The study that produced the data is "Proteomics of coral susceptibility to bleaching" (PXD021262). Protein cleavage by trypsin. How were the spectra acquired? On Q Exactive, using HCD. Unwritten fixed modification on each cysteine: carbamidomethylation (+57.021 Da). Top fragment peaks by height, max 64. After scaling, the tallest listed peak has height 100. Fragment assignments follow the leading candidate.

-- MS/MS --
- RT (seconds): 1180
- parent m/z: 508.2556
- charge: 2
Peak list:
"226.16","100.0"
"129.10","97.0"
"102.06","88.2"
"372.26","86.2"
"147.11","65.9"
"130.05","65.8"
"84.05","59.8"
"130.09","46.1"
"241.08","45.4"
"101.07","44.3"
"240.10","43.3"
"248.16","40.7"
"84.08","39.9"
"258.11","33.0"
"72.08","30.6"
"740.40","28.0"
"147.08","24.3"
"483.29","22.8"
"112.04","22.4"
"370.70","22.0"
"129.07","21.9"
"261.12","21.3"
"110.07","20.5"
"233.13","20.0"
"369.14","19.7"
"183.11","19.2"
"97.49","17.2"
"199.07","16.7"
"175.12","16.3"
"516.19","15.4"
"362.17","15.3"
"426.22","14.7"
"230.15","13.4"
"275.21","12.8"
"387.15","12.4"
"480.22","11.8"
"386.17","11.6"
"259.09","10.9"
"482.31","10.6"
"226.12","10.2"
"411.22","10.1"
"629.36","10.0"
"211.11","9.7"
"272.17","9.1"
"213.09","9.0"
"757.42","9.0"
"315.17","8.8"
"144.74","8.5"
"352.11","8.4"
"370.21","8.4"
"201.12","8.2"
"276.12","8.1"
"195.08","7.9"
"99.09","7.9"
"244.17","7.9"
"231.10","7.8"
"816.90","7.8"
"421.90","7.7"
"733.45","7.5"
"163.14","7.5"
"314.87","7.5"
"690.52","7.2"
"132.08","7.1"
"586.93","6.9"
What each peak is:
y1-H2O	129.10
a1	102.06
y3	372.26
y1	147.11
immonium E-H2O	84.05
y1-NH3	130.09
b2-NH3	241.08
immonium Q	101.07
b2-H2O	240.10
immonium K-NH3	84.08
b2	258.11
y6-H2O	740.40
y4-NH3	483.29
y6-H2O(2+)	370.70
b3-H2O	369.14
b4	516.19
y2	275.21
b3	387.15
y4-H2O	482.31
y5	629.36
Likeliest peptide: EQEEQPKK (confidence 99%)
Molecular formula: C42H70N12O17 | Calculated monoisotopic mass: 1014.4982 Da | Precursor error: -1.5 ppm | Intensity explained: 53% | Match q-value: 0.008 | Residues whose order the peaks leave open: E1-Q2